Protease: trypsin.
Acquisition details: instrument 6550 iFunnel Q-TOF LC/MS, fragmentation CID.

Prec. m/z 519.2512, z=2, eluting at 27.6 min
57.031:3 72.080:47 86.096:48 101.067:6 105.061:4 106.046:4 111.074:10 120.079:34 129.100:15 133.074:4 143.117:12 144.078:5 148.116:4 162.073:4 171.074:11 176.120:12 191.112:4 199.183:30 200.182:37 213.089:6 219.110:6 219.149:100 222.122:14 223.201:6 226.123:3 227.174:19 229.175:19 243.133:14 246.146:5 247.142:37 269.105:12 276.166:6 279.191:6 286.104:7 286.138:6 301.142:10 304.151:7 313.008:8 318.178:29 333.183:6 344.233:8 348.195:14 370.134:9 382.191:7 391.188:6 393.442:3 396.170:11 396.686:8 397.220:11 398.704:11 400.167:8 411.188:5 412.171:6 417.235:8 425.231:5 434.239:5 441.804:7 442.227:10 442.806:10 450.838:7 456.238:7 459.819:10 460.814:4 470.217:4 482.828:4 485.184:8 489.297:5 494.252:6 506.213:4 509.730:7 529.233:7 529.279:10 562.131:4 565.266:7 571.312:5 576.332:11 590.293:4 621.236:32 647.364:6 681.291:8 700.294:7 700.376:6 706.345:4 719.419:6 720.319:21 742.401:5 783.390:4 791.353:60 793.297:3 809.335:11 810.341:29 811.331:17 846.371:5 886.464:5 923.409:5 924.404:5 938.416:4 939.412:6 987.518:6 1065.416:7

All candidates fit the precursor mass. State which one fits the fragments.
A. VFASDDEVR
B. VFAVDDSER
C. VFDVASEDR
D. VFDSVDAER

Choice B (VFAVDDSER).

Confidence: near certain
Peak assignments:
219.15	a2
791.35	y7
72.08	imm(V)
247.14	b2
120.08	imm(F)
621.24	y5
318.18	b3
720.32	y6
396.17	y7(2+)
391.19	y3
286.14	int. AVD
506.21	y4
938.42	y8